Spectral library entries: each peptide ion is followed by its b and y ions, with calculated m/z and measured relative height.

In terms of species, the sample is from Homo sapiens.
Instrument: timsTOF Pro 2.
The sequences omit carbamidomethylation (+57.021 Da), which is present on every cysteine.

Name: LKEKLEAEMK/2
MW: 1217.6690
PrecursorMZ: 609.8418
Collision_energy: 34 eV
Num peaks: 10
278.153 999 y2
371.229 505 b3
407.196 719 y3
478.233 118 y4
499.324 634 b4
607.276 107 y5
720.360 236 y6
741.451 118 b6
941.530 763 b8
977.497 516 y8

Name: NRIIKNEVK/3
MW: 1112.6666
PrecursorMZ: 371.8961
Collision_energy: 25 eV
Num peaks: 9
271.151 580 b2
375.224 299 y3
384.235 999 b3
434.754 393 b7^2+
489.267 171 y4
497.319 700 b4
617.362 85 y5
625.414 478 b5
739.457 188 b6

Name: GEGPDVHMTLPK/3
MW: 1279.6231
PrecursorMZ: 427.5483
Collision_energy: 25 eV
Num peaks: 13
244.166 802 y2
295.173 484 y5^2+
357.250 651 y3
363.702 590 y6^2+
413.236 772 y7^2+
458.297 999 y4
470.750 726 y8^2+
519.276 984 y9^2+
547.787 923 y10^2+
589.338 833 y5
726.397 772 y6
825.465 439 y7
940.492 182 y8

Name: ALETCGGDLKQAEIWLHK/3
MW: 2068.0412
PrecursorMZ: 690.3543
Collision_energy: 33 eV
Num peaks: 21
284.172 743 y2
314.171 833 b3
397.256 960 y3
415.219 986 b4
512.782 807 y8^2+
576.830 410 y9^2+
583.335 474 y4
633.372 589 y10^2+
696.419 333 y5
719.396 461 y12^2+
747.907 615 y13^2+
804.319 448 b8
825.462 410 y6
827.922 461 y14^2+
878.446 768 y15^2+
896.499 154 y7
942.967 960 y16^2+
999.509 999 y17^2+
1024.557 346 y8
1152.652 320 y9
1265.736 448 y10

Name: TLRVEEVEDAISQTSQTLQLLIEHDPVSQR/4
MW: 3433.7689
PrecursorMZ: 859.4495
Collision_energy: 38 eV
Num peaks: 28
419.712 682 y7^2+
478.756 559 b8^2+
484.233 254 y8^2+
536.269 999 b9^2+
540.775 502 y9^2+
571.788 440 b10^2+
586.331 273 y5
599.351 192 b5
653.859 360 y11^2+
717.889 124 y12^2+
728.394 161 b6
824.954 180 y14^2+
827.462 205 b7
838.417 242 y7
932.500 540 y16^2+
944.468 316 b17^2+
956.505 316 b8
967.459 130 y8
983.024 534 y17^2+
1071.532 87 b9
1080.543 93 y9
1090.569 478 y19^2+
1142.569 447 b10
1193.627 136 y10
1255.653 230 b11
1342.685 261 b12
1470.743 254 b13
1658.823 68 b15

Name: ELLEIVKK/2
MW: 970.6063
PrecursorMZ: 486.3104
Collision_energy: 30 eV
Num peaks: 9
243.134 428 b2
275.208 377 y2
356.218 739 b3
374.276 724 y3
485.261 306 b4
487.360 999 y4
598.345 280 b5
616.403 877 y5
729.487 703 y6

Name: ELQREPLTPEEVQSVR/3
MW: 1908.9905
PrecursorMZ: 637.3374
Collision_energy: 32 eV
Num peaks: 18
361.219 281 y3
371.193 363 b3
377.198 636 b6^2+
472.246 999 y8^2+
484.264 297 b8^2+
489.278 503 y4
522.770 264 y9^2+
527.294 190 b4
588.346 446 y5
656.336 83 b5
711.367 215 b12^2+
717.389 429 y6
834.439 347 y14^2+
846.432 561 y7
866.473 429 b7
943.484 850 y8
967.521 124 b8
1044.532 107 y9

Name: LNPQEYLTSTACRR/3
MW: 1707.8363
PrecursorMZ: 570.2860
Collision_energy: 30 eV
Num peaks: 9
375.687 162 y6^2+
482.753 206 y8^2+
564.285 569 y9^2+
628.806 558 y10^2+
663.336 167 y5
692.836 218 y11^2+
741.362 999 y12^2+
745.352 206 b6
851.415 229 y7

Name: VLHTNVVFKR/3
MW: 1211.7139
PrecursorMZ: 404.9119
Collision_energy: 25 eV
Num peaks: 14
283.158 699 b5^2+
303.214 255 y2
432.259 72 y7^2+
450.282 999 y3
451.266 229 b4
500.788 379 y8^2+
549.351 450 y4
557.330 333 y9^2+
565.309 261 b5
648.419 157 y5
664.378 300 b6
762.462 359 y6
763.446 268 b7
863.510 176 y7

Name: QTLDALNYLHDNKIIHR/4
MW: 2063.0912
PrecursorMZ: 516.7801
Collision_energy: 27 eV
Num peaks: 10
230.114 647 b2
312.178 549 y2
390.746 689 y6^2+
425.262 310 y3
516.789 999 y8^2+
538.346 310 y4
654.862 478 y10^2+
768.426 141 y12^2+
1032.536 295 b9
1032.570 549 y8